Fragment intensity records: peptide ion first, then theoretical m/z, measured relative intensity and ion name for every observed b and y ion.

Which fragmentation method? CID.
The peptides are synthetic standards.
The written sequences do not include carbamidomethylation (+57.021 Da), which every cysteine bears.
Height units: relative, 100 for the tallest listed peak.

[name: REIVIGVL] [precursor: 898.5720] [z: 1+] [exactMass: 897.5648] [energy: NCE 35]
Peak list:
286.151;9 b2
399.235;10 b3
401.276;3 y4
498.303;27 b4
500.344;1 y5
611.388;26 b5
668.409;53 b6
767.477;100 b7

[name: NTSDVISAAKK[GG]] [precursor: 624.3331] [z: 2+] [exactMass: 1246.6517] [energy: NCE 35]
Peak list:
216.098;12 b2
261.156;24 y1
303.130;2 b3
366.224;1 y6²⁺
389.251;29 y2
415.758;1 y7²⁺
418.157;14 b4
460.288;40 y3
473.272;3 y8²⁺
517.225;45 b5
531.325;43 y4
567.312;44 y10²⁺
618.357;66 y5
630.309;2 b6
717.341;10 b7
731.441;100 y6
788.378;6 b8
830.509;21 y7
859.416;10 b9
945.536;19 y8
987.511;8 b10
1032.568;29 y9
1133.616;1 y10

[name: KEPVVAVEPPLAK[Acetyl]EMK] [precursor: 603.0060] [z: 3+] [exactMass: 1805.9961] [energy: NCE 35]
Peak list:
278.153;1 y2
312.689;4 b6²⁺
362.224;13 b7²⁺
407.196;2 y3
426.745;35 b8²⁺
429.741;2 y7²⁺
454.266;2 b4
475.271;3 b9²⁺
478.268;100 y8²⁺
523.798;1 b10²⁺
542.789;5 y9²⁺
553.334;6 b5
577.301;5 y4
580.340;3 b11²⁺
592.323;4 y10²⁺
624.372;17 b6
627.842;3 y11²⁺
648.339;3 y5
700.911;4 b13²⁺
723.440;13 b7
761.423;1 y6
765.432;2 b14²⁺
775.437;2 y14²⁺
830.953;5 b15²⁺
839.958;3 y15²⁺
852.483;54 b8
858.475;9 y7
955.528;37 y8
1084.571;3 y9